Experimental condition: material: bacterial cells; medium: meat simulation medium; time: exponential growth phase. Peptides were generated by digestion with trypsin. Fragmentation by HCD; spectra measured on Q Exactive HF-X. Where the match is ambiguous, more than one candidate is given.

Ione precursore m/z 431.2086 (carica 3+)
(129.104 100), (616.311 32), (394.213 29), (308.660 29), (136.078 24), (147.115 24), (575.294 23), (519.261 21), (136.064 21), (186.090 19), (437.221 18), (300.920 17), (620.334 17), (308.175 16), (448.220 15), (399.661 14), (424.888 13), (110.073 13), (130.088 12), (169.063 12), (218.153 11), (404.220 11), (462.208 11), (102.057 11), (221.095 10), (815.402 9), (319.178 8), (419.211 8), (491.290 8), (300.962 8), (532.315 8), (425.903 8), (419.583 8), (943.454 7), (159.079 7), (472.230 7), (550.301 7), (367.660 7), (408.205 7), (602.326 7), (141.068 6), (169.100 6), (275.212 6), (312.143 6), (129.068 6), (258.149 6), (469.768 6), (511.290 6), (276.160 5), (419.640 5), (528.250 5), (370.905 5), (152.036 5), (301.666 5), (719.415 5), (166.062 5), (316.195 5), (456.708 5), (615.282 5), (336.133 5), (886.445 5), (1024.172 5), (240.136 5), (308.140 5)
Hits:
* GQYGASTVHDEK (prob. 99%)
Mods: none; Precursor error: +15.4 ppm; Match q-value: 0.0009; Protein match: Glucose-6-phosphate 1-dehydrogenase (zwf, A0AAW8R9P3); Residues: 288-299; Protein's organism: Carnobacterium divergens; Neutral mass: 1290.604 Da; Order not fixed by the main ion series: G1-Q2, S6-V8, H9-D10
Ions assigned: 147.115 [y1]; 276.160 [y2]; 528.250 [y4]; 815.402 [y7]; 408.205 [y7 2+]; 886.445 [y8]; 943.454 [y9]; 472.230 [y9 2+]; 186.090 [b2]; 129.104 [y1-H2O]; 130.088 [y1-NH3]; 258.149 [y2-H2O]; 169.063 [b2-NH3]; 102.057 [imm. E]; 110.073 [imm. H]; 136.078 [imm. Y]
Likely also present: KM(ox)DALVESEKK [z=3] - 275.212 [y2]; 462.208 [b4]; 491.290 [y4]; 575.294 [b5]; 620.334 [y5]